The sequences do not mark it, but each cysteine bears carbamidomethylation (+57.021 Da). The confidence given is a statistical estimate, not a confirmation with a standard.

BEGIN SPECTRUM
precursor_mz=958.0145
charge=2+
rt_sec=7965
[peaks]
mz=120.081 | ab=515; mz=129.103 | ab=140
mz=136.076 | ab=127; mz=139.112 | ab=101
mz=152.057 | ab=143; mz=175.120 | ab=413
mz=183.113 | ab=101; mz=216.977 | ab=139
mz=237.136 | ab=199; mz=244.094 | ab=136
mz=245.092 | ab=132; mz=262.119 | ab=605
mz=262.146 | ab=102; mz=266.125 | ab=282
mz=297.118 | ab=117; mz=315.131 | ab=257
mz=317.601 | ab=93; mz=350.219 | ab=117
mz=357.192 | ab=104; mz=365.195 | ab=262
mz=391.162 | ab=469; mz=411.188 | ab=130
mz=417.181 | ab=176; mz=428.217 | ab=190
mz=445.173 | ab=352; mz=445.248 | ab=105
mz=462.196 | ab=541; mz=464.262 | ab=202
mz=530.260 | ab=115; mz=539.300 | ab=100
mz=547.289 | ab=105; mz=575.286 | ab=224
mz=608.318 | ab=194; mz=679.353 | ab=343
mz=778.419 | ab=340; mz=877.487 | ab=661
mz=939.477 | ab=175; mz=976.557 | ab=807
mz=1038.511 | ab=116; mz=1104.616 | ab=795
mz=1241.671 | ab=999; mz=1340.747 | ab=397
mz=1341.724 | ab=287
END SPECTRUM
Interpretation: FNEALVHQVVVAYAAGAR
Confidence: 99%
Modifications: none | Formula: C87H135N25O24 | Precursor mass error: +1.7 ppm | Intensity explained: 85% | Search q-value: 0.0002 | From protein: Large ribosomal subunit protein uL4 (rplD, B4F1I5) | Neutral mass: 1914.014 Da | Termini: one end was not made by the enzyme | Residues whose order the peaks leave open: F1-N2, A14-A17
Annotation:
- 120.081: imm(F)
- 136.076: imm(Y)
- 175.120: y1
- 237.136: int(VH)
- 244.094: int(NE)
- 245.092: b2-NH3
- 262.119: b2
- 266.125: int(HQ)
- 297.118: int(NEA-H2O)
- 315.131: int(NEA)
- 350.219: int(LVH)
- 357.192: y4-NH3
- 365.195: int(VHQ)
- 391.162: b3
- 428.217: int(NEAL)
- 445.173: b4-NH3
- 445.248: y5
- 462.196: b4
- 464.262: int(VHQV)
- 547.289: a5
- 575.286: b5
- 608.318: y6
- 679.353: y7
- 778.419: y8
- 877.487: y9
- 939.477: b8
- 976.557: y10
- 1104.616: y11
- 1241.671: y12
- 1340.747: y13

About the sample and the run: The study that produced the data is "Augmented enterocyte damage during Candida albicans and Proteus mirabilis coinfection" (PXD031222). Species in the dataset: Candida albicans and Proteus mirabilis HI4320. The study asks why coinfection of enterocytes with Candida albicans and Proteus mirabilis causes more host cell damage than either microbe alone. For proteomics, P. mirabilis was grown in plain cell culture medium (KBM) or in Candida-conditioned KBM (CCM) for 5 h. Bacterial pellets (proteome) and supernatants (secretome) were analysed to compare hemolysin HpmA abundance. Experimental condition: strain: HI4320; medium: KBM cell culture medium; treatment: none (unconditioned medium); time: 5 h. Protease used: trypsin. For these measurements the instrument was Q Exactive HF.